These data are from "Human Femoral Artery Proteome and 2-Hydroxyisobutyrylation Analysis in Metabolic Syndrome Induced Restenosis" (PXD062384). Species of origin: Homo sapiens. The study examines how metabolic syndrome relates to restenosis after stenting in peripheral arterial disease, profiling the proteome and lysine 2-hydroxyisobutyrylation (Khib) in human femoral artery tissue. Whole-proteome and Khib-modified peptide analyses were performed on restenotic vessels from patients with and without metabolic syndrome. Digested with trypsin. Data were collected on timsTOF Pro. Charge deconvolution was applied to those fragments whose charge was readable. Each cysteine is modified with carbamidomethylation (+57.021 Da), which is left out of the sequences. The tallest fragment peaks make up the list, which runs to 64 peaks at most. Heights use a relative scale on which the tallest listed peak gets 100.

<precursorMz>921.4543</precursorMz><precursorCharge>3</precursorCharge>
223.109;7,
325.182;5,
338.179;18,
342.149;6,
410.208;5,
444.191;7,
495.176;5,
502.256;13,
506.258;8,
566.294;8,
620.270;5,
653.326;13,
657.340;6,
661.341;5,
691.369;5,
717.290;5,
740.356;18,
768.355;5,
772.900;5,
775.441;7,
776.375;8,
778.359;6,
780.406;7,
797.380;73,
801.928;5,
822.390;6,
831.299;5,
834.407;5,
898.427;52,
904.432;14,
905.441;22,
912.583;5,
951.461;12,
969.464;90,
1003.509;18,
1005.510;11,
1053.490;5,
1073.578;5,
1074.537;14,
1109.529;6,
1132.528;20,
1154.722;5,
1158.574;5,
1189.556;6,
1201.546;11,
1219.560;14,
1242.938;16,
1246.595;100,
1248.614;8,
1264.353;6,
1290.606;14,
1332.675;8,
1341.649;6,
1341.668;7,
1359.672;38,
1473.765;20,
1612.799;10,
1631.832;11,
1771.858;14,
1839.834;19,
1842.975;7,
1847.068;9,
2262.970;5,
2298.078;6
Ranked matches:
#1 HPPVVMN(deam)GAVADGILASYATGSSVEYR (fairly confident)
Mods: deamidation on N7
Bonds covered: 18 of 26
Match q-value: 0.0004
From protein: Coagulation factor XIII B chain (F13B, P05160)
Protein positions: 398-424
Precursor neutral mass: 2761.341 Da
Order not fixed by the main ion series: H1-M6, G8-A9, V24-E25, Y26-R27
Peak annotations:
223.109;7 = ?,
325.182;5 = ?,
338.179;18 = y2,
342.149;6 = ?,
410.208;5 = ?,
444.191;7 = ?,
495.176;5 = ?,
502.256;13 = b10++,
506.258;8 = ?,
566.294;8 = y4,
620.270;5 = ?,
653.326;13 = y5,
657.340;6 = ?,
661.341;5 = b6,
691.369;5 = ?,
717.290;5 = ?,
740.356;18 = y6,
768.355;5 = ?,
772.900;5 = ?,
775.441;7 = ?,
776.375;8 = b7,
778.359;6 = ?,
780.406;7 = ?,
797.380;73 = y7,
801.928;5 = ?,
822.390;6 = ?,
831.299;5 = ?,
834.407;5 = ?,
898.427;52 = y8,
904.432;14 = b9,
905.441;22 = ?,
912.583;5 = ?,
951.461;12 = y9-H2O,
969.464;90 = y9,
1003.509;18 = b10,
1005.510;11 = ?,
1053.490;5 = ?,
1073.578;5 = ?,
1074.537;14 = b11,
1109.529;6 = ?,
1132.528;20 = y10,
1154.722;5 = ?,
1158.574;5 = ?,
1189.556;6 = b12,
1201.546;11 = y11-H2O,
1219.560;14 = y11,
1242.938;16 = ?,
1246.595;100 = b13,
1248.614;8 = ?,
1264.353;6 = ?,
1290.606;14 = y12,
1332.675;8 = ?,
1341.649;6 = ?,
1341.668;7 = b14-H2O,
1359.672;38 = b14,
1473.765;20 = ?,
1612.799;10 = b17-H2O,
1631.832;11 = ?,
1771.858;14 = ?,
1839.834;19 = ?,
1842.975;7 = ?,
1847.068;9 = ?,
2262.970;5 = ?,
2298.078;6 = ?